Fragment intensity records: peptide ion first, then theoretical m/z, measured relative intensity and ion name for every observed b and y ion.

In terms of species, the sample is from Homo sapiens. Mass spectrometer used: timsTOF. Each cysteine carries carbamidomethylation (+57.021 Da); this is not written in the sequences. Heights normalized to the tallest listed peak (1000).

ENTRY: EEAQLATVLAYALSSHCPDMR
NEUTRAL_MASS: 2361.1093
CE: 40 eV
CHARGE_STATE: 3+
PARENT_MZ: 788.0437
mz:259.09 int:761 <b_2>
mz:306.16 int:815 <y_2>
mz:518.24 int:663 <y_4>
mz:571.27 int:207 <b_5>
mz:587.26 int:1000 <y_10++>
mz:668.79 int:902 <y_11++>
mz:678.27 int:424 <y_5>
mz:704.31 int:979 <y_12++>
mz:810.39 int:261 <y_14++>
mz:815.33 int:261 <y_6>
mz:860.91 int:457 <y_15++>
mz:896.43 int:630 <y_16++>
mz:902.36 int:837 <y_7>
mz:952.97 int:717 <y_17++>
mz:989.39 int:315 <y_8>
mz:1052.52 int:619 <y_19++>
mz:1102.48 int:457 <y_9>
mz:1173.51 int:674 <y_10>
mz:1336.58 int:141 <y_11>
mz:1407.61 int:239 <y_12>
//

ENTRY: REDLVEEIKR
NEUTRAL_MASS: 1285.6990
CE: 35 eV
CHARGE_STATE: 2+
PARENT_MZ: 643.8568
mz:401.18 int:720 <b_3>
mz:416.30 int:110 <y_3>
mz:514.26 int:768 <b_4>
mz:613.33 int:1000 <b_5>
mz:674.38 int:805 <y_5>
mz:742.37 int:488 <b_6>
mz:773.45 int:805 <y_6>
mz:871.42 int:841 <b_7>
mz:886.54 int:817 <y_7>
mz:984.50 int:695 <b_8>
mz:1001.56 int:268 <y_8>
mz:1112.59 int:585 <b_9>
//

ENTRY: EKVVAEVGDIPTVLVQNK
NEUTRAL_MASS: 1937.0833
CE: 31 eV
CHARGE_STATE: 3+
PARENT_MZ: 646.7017
mz:261.16 int:511 <y_2>
mz:378.22 int:1000 <b_7++>
mz:601.37 int:809 <y_5>
mz:656.36 int:596 <b_6>
mz:700.44 int:436 <y_6>
mz:755.43 int:809 <b_7>
mz:801.48 int:96 <y_7>
mz:898.54 int:468 <y_8>
mz:927.48 int:627 <b_9>
//

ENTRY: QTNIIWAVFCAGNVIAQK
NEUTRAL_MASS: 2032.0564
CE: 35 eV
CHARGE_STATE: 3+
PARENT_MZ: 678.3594
mz:672.40 int:260 <y_6>
mz:729.43 int:192 <y_7>
mz:756.40 int:1000 <b_6>
mz:800.46 int:298 <y_8>
mz:827.44 int:616 <b_7>
mz:902.48 int:433 <y_16++>
mz:926.51 int:365 <b_8>
mz:960.49 int:346 <y_9>
//

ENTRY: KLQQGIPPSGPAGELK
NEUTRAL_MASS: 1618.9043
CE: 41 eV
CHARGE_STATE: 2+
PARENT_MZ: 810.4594
mz:446.26 int:1000 <y_4>
mz:668.41 int:550 <b_6>
mz:952.51 int:679 <y_10>
mz:1006.57 int:243 <b_10>
mz:1174.66 int:357 <b_12>
//

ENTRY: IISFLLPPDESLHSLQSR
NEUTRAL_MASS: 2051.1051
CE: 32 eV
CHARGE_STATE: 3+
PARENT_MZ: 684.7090
mz:314.21 int:904 <b_3>
mz:461.28 int:644 <b_4>
mz:574.36 int:798 <b_5>
mz:634.82 int:1000 <y_11++>
mz:683.34 int:760 <y_12++>
mz:739.88 int:865 <y_13++>
mz:796.43 int:856 <y_14++>
mz:913.48 int:760 <y_16++>
mz:1365.68 int:385 <y_12>
mz:1478.76 int:260 <y_13>
//

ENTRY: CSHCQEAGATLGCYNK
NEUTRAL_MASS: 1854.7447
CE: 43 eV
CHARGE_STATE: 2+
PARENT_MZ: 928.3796
mz:261.16 int:568 <y_2>
mz:545.16 int:955 <b_4>
mz:584.25 int:591 <y_4>
mz:641.27 int:1000 <y_5>
mz:673.22 int:239 <b_5>
mz:754.36 int:977 <y_6>
mz:802.26 int:727 <b_6>
mz:855.40 int:761 <y_7>
mz:873.30 int:705 <b_7>
mz:926.44 int:670 <y_8>
mz:983.46 int:114 <y_9>
mz:1001.36 int:727 <b_9>
mz:1054.50 int:466 <y_10>
mz:1215.49 int:557 <b_11>
//

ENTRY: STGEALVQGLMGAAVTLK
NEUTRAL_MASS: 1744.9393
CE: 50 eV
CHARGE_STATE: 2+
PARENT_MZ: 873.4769
mz:361.24 int:655 <y_3>
mz:559.27 int:526 <b_6>
mz:602.39 int:422 <y_6>
mz:658.34 int:354 <b_7>
mz:659.41 int:474 <y_7>
mz:790.45 int:595 <y_8>
mz:960.55 int:1000 <y_10>
mz:1088.61 int:509 <y_11>
mz:1187.68 int:422 <y_12>
mz:1300.77 int:181 <y_13>
//

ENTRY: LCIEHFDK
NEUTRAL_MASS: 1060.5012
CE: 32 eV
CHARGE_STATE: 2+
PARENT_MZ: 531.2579
mz:262.14 int:718 <y_2>
mz:409.21 int:769 <y_3>
mz:546.27 int:641 <y_4>
mz:653.31 int:547 <b_5>
mz:675.31 int:1000 <y_5>
mz:788.39 int:461 <y_6>
mz:800.38 int:94 <b_6>
mz:915.40 int:427 <b_7>
mz:948.42 int:333 <y_7>
//

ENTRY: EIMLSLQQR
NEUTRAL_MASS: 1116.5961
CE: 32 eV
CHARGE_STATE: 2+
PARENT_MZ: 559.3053
mz:243.13 int:479 <b_2>
mz:431.24 int:769 <y_3>
mz:544.32 int:376 <y_4>
mz:631.35 int:1000 <y_5>
mz:744.44 int:470 <y_6>
mz:875.48 int:590 <y_7>
mz:943.49 int:325 <b_8>
//

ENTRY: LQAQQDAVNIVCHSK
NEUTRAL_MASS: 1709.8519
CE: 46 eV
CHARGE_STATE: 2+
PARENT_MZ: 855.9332
mz:234.14 int:237 <y_2>
mz:242.15 int:349 <b_2>
mz:313.19 int:450 <b_3>
mz:371.20 int:627 <y_3>
mz:441.25 int:266 <b_4>
mz:531.23 int:1000 <y_4>
mz:569.30 int:325 <b_5>
mz:630.30 int:444 <y_5>
mz:684.33 int:302 <b_6>
mz:743.39 int:586 <y_6>
mz:755.37 int:473 <b_7>
mz:854.44 int:408 <b_8>
mz:857.43 int:740 <y_7>
mz:956.50 int:432 <y_8>
mz:968.48 int:314 <b_9>
mz:1027.54 int:414 <y_9>
mz:1081.56 int:189 <b_10>
mz:1142.56 int:396 <y_10>
mz:1180.63 int:314 <b_11>
mz:1270.62 int:231 <y_11>
mz:1398.68 int:118 <y_12>
mz:1469.72 int:320 <y_13>
mz:1477.72 int:284 <b_13>
//

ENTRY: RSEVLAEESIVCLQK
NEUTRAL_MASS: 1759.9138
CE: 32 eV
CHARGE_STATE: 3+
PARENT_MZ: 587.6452
mz:373.18 int:467 <b_3>
mz:388.26 int:771 <y_3>
mz:472.25 int:541 <b_4>
mz:548.29 int:524 <y_4>
mz:585.34 int:959 <b_5>
mz:647.35 int:500 <y_5>
mz:656.37 int:844 <b_6>
mz:760.44 int:688 <y_6>
mz:785.42 int:656 <b_7>
mz:847.47 int:1000 <y_7>
mz:914.46 int:451 <b_8>
mz:976.51 int:434 <y_8>
mz:1001.49 int:853 <b_9>
mz:1114.57 int:328 <b_10>
//

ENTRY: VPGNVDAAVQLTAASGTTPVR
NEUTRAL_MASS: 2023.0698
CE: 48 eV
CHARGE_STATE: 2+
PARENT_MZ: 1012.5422
mz:368.19 int:333 <b_4>
mz:717.39 int:893 <y_7>
mz:724.36 int:376 <b_8>
mz:788.43 int:677 <y_8>
mz:823.43 int:1000 <b_9>
mz:960.51 int:989 <y_10>
mz:1201.65 int:796 <y_12>
mz:1300.72 int:226 <y_13>
mz:1307.70 int:419 <b_14>
//